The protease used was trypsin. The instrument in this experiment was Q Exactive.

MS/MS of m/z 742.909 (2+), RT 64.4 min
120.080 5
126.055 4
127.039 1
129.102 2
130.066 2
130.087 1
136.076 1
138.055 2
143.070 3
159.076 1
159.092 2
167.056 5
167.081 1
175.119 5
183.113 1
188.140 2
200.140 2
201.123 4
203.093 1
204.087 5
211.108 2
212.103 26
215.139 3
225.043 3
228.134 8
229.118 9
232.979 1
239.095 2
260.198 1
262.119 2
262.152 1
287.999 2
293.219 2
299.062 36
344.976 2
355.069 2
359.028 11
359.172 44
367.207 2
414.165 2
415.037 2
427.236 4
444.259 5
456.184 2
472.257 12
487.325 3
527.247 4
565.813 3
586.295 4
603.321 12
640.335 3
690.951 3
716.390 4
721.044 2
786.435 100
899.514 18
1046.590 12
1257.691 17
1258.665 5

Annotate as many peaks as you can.
120.080 [immonium F], 129.102 [y(1)-H2O+], 130.087 [y(1)-NH3+], 200.140 [a(2)+], 211.108 [b(2)-NH3+], 212.103 [int(NP)], 228.134 [b(2)+], 260.198 [y(2)+], 262.119 [int(NF)], 359.172 [int(PNF)], 414.165 [int(PSDN)], 472.257 [int(PNFI)], 487.325 [y(4)+], 527.247 [int(PSDNI)], 586.295 [b(5)+], 786.435 [y(7)+], 899.514 [y(8)+], 1046.590 [y(9)+], 1257.691 [y(11)+]

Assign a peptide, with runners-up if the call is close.
INPNFIPSDNILK
Confidence: firm

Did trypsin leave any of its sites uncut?
None.